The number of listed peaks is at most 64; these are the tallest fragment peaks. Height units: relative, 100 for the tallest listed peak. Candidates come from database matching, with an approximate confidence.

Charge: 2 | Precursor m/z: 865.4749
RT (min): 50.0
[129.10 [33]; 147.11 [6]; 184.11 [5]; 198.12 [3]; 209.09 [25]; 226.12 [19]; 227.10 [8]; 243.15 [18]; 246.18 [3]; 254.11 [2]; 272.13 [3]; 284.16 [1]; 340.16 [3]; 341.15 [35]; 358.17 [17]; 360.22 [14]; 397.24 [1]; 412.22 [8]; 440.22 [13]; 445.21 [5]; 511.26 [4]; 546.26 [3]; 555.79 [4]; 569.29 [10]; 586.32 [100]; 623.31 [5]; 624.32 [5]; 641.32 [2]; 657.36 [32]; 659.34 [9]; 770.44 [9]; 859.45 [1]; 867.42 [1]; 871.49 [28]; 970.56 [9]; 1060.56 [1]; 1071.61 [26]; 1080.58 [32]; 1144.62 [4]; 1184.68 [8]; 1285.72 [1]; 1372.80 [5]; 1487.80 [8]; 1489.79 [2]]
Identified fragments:
m/z 129.10: y1-H2O
m/z 147.11: y1
m/z 209.09: internal PE-H2O
m/z 226.12: b2-NH3
m/z 227.10: internal PE
m/z 243.15: b2
m/z 246.18: y2
m/z 340.16: b3-H2O
m/z 341.15: b3-NH3
m/z 358.17: b3
m/z 360.22: y3
m/z 440.22: internal PENV
m/z 445.21: b4
m/z 546.26: b5
m/z 569.29: y5-NH3
m/z 586.32: y5
m/z 641.32: b6-H2O
m/z 657.36: y6
m/z 659.34: b6
m/z 770.44: y7
m/z 859.45: b8
m/z 871.49: y8
m/z 970.56: y9
m/z 1071.61: y10
m/z 1144.62: b11
m/z 1184.68: y11
m/z 1285.72: y12
m/z 1487.80: y14
Potential peptides: {"NKDSTITVTLAPENVK": "fairly confident, 90%"}
Mods: none | Formula: C74H128N20O27 | Calculated monoisotopic mass: 1728.9258 Da | Matched intensity: 84% | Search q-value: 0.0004

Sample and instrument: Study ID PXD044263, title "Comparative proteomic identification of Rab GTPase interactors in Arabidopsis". Species of origin: Arabidopsis thaliana. The sample: strain: Col-0; material: roots; treatment: naphthyl acetic acid; dose: 5 µM; time: 3 days after treatment (17 days growth); medium: 0.3x Murashige and Skoog, 1% sucrose, liquid; extract: anti-GFP co-immunoprecipitation of crosslinked microsomes. Protein cleavage by trypsin. Spectrometer: Q Exactive.